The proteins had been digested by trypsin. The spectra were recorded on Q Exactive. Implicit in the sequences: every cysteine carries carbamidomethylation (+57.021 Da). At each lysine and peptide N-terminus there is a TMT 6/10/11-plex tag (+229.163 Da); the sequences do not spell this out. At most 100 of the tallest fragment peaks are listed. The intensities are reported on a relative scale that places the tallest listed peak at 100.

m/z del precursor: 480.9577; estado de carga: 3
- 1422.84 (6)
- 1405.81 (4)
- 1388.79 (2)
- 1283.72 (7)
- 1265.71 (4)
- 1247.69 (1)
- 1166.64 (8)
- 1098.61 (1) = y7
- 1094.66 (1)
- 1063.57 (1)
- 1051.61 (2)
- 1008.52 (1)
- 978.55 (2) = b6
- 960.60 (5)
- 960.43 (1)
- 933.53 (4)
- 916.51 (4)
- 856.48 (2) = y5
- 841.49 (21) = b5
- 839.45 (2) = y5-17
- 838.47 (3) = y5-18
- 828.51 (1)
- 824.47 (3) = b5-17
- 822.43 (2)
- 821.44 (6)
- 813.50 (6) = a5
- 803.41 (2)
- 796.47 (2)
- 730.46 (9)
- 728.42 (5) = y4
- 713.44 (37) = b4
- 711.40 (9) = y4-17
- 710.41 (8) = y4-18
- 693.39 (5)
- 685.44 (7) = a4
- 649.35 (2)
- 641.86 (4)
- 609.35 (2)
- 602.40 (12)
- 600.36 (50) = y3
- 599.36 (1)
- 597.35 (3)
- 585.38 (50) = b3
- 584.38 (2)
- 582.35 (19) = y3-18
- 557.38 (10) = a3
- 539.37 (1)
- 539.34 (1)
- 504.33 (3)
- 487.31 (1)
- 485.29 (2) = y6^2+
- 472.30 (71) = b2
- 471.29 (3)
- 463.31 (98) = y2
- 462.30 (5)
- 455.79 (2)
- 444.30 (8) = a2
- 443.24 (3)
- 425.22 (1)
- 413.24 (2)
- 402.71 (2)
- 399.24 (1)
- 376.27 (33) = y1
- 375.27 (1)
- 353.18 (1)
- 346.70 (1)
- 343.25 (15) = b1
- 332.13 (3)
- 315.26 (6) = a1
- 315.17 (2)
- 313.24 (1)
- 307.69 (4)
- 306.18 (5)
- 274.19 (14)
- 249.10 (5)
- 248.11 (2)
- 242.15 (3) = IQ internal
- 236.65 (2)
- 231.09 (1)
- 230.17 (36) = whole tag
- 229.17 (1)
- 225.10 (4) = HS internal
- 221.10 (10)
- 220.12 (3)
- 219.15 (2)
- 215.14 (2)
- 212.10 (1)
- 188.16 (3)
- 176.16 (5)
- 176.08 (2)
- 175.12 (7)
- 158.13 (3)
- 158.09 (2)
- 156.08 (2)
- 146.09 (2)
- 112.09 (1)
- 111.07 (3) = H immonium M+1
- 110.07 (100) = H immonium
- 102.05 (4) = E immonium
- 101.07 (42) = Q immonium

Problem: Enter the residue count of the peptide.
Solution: A total of 8 residues.

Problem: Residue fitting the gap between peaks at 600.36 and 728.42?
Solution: gap=128.06; residue=glutamine (Q); residue mass=128.06

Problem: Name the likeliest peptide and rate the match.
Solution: IEIQQHSK (99%)